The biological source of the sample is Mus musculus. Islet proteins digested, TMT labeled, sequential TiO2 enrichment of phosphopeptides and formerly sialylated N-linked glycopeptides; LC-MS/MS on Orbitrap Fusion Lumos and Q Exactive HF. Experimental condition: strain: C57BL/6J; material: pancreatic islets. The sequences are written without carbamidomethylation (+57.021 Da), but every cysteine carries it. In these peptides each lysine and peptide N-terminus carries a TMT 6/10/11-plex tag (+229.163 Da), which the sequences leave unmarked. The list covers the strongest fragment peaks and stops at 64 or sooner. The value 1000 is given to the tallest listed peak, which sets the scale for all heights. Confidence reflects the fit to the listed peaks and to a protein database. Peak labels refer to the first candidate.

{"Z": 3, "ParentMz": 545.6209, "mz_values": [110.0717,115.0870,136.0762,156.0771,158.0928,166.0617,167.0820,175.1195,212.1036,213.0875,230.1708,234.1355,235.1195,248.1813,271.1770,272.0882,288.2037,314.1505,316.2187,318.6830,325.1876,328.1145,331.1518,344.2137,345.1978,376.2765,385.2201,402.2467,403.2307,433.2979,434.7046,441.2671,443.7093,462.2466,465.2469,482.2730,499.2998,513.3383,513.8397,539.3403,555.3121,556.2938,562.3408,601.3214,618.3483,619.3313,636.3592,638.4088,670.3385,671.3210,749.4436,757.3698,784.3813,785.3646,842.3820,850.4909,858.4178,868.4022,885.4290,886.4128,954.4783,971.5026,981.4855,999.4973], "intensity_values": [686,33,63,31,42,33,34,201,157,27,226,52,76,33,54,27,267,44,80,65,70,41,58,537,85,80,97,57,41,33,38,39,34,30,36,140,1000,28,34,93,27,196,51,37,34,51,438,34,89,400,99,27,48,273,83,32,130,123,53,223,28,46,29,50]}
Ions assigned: y1 (175.1195), y2 (288.2037), y3 (402.2467), y4 (499.2998), y5 (636.3592), y5++ (318.6830), y6 (749.4436), y7 (850.4909), b1 (344.2137), b2 (441.2671), b3 (556.2938), b4 (671.3210), b5 (785.3646), b6 (886.4128), b7 (999.4973), y1-NH3 (158.0928), y2-NH3 (271.1770), y3-NH3 (385.2201), y4-NH3 (482.2730), y5-NH3 (619.3313), b6-H2O (868.4022), b7-H2O (981.4855), a1 (316.2187), a5 (757.3698), a6 (858.4178), a7 (971.5026), internal-PN (212.1036), internal-PN(+0.98) (213.0875), internal-HP (235.1195), internal-PNL (325.1876), internal-PN(+0.98)N(+0.98) (328.1145), internal-IHPN (462.2466), Imm-H (110.0717), tag ion (230.1708)
Peptide: NPN(+0.98)N(+0.98)NTIHPNLR
Match confidence: medium
Could also be: NPN(+0.98)NN(+0.98)TIHPNLR (very low); NPNN(+0.98)N(+0.98)TIHPNLR (very low)
Species: Mus musculus | Observed mass: 1633.841 Da